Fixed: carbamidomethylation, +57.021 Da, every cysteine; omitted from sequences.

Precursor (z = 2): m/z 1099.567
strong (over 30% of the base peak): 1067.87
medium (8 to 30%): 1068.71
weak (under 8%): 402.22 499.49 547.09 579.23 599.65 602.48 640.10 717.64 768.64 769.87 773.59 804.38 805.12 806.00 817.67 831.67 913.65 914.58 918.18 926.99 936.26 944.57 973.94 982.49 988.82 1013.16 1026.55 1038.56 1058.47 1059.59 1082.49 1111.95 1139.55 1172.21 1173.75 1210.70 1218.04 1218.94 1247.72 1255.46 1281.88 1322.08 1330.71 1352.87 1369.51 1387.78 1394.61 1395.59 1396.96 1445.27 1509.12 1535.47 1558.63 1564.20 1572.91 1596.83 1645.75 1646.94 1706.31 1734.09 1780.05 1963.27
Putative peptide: (ac)-MRYVASYLLAALGGNSSPSAK
Assignment confidence: 0.99
PTMs: acetylation on the N-terminus
Explained intensity: 15%
From protein: Large ribosomal subunit protein P2 (RPLP2, P05387)
Protein positions: 1-21
Organism: Homo sapiens
Observed mass: 2197.119 Da
Matched peaks: 402.22 is y4 | 804.38 is y9 | 913.65 is b7 | 914.58 is b7 isotope | 1013.16 is y20^2+ | 1026.55 is b8 | 1059.59 is y12 | 1139.55 is b9 | 1210.70 is b10 | 1281.88 is b11 | 1394.61 is b12 | 1395.59 is b12 isotope

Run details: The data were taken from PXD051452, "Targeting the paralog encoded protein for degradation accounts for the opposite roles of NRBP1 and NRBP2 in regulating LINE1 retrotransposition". The sample under study is from Homo sapiens. Recorded for this sample: strain: MCF-7; material: cells; extract: immunoprecipitate, in-gel trypsin digest. Digestion was done with trypsin. MS2 resolution: low (0.5 m/z tolerance).